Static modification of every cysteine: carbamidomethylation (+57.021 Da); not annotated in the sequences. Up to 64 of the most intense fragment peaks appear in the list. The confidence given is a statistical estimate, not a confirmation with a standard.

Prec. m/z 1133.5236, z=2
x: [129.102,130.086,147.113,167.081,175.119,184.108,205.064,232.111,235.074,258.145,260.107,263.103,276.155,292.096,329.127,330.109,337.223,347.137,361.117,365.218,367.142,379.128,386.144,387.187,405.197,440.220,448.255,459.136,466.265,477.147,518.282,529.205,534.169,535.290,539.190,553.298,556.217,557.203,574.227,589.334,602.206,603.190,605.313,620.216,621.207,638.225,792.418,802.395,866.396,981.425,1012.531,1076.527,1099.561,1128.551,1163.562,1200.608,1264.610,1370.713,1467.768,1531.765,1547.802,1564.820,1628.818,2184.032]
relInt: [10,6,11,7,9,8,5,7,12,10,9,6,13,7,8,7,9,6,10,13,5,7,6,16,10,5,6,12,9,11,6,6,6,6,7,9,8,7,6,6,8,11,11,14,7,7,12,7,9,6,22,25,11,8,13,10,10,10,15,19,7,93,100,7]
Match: QMSM(ox)GSPPGLTSPLNM(ox)SIEEK (99%)
Elemental formula: C93H156N24O35S3 | Calculated mass: 2265.0327 Da | Matched intensity: 76% | Bond coverage: 13 of 20 | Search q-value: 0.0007
Ions assigned: 129.102 -> y1-H2O+, 130.086 -> y1-NH3+, 147.113 -> y1+, 205.064 -> int. M(ox)G, 232.111 -> a2+, 235.074 -> int. SM(ox), 258.145 -> y2-H2O+, 260.107 -> b2+, 276.155 -> y2+, 292.096 -> int. SM(ox)G, 329.127 -> b3-H2O+, 330.109 -> b3-NH3+, 347.137 -> b3+, 365.218 -> int. PPGL, 379.128 -> int. SM(ox)GS, 387.187 -> y3-H2O+, 405.197 -> y3+, 466.265 -> int. PPGLT, 477.147 -> b4-NH3+, 518.282 -> y4+, 534.169 -> b5-NH3+, 553.298 -> int. PPGLTS, 574.227 -> b6-CH4SO+, 605.313 -> y5+, 620.216 -> b6-H2O+, 638.225 -> b6+, 802.395 -> y7-CH4SO+, 866.396 -> y7+, 1012.531 -> y9-CH4SO+, 1076.527 -> y9+, 1099.561 -> y10-CH4SO+, 1163.562 -> y10+, 1200.608 -> y11-CH4SO+, 1264.610 -> y11+, 1370.713 -> y13-CH4SO+, 1467.768 -> y14-CH4SO+, 1531.765 -> y14+, 1564.820 -> y15-CH4SO+, 1628.818 -> y15+

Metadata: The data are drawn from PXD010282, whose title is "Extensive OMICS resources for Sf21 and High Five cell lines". The study covers Spodoptera frugiperda and Trichoplusia ni. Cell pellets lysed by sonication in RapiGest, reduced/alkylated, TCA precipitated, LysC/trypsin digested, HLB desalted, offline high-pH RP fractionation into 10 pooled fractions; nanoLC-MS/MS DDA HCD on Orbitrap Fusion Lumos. Sample conditions: strain: Sf21; material: cells; extract: tryptic peptides, high pH reversed-phase prefractionated; method: MaxQuant Andromeda peak list, HCD FTMS. Proteins were digested with trypsin. Charge deconvolution was applied to those fragments whose charge was readable.